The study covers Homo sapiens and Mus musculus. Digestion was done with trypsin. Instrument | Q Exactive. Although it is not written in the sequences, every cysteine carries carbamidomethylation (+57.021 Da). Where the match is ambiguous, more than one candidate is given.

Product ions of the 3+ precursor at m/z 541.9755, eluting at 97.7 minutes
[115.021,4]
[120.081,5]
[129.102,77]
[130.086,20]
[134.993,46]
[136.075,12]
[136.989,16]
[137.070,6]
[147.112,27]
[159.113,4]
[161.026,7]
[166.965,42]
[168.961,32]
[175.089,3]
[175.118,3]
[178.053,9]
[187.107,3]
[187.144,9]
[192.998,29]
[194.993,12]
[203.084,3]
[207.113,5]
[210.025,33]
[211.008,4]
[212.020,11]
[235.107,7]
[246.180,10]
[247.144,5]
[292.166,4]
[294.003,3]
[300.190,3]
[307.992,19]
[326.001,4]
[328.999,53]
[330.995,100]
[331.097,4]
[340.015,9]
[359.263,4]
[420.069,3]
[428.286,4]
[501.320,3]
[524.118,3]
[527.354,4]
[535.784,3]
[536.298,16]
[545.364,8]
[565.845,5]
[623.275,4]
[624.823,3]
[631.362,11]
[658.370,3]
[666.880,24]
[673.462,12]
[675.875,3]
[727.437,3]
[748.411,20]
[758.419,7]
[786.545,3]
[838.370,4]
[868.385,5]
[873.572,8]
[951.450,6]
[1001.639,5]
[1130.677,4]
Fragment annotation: y(1)-H2O 129.102; y(1) 147.112; y(12)(2+) 666.880; y(1)-NH3 130.086; y(13)(2+) 748.411; p-NH3(3+) 536.298; imm Y 136.075; y(6) 673.462; y(11)(2+) 631.362; y(2) 246.180; y(5) 545.364; y(8) 873.572; b(8) 951.450; y(9) 1001.639; y(10)(2+) 565.845; y(10) 1130.677; y(5)-H2O 527.354; b(5) 623.275; y(8)-H2O(2+) 428.286; b(2) 292.166; y(3) 359.263; b(7) 838.370; y(9)(2+) 501.320; y(7) 786.545; b(11)-NH3(2+) 624.823; internal-SVL 300.190; y(12)-NH3(2+) 658.370
Best match: KYAMEQSIKSVLVK - 99%
Modified residues: none; Molecular formula: C73H126N18O21S; Precursor error: -1.2 ppm; Bonds covered: 12 of 13; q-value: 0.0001; Neutral mass: 1622.905 Da